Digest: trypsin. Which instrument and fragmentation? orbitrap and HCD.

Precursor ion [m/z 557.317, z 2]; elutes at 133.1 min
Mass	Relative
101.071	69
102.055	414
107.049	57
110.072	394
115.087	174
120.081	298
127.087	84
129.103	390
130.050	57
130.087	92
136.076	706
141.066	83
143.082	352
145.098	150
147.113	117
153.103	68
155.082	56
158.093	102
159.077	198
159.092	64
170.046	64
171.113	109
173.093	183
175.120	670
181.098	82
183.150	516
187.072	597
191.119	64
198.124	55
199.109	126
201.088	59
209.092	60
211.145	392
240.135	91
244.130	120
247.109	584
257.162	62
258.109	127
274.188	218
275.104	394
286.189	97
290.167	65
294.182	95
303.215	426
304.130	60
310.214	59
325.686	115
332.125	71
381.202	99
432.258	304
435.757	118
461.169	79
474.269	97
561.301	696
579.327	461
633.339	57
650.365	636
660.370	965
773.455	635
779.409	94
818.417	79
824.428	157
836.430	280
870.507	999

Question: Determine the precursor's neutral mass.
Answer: Using (m/z − 1.00728) × 2, the mass is 1112.619 Da.

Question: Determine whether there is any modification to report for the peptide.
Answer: No, nothing to report.

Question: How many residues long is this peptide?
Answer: 11 residues.

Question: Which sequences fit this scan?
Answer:
1. AATPLVSAEVR, 99%

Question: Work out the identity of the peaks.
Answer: 102.055 is immonium E; 115.087 is a2; 143.082 is b2; 158.093 is y1-NH3; 175.120 is y1; 244.130 is b3; 257.162 is y2-NH3; 274.188 is y2; 310.214 is int(PLV); 435.757 is y8²⁺; 474.269 is y4; 561.301 is y5; 660.370 is y6; 773.455 is y7; 870.507 is y8

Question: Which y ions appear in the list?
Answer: y1, y2, y4, y5, y6, y7 and y8.

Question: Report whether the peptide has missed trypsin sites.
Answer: Zero missed sites.

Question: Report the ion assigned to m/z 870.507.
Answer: The peak at m/z 870.507 is y8: the last 8 residues (PLVSAEVR), charge 1+.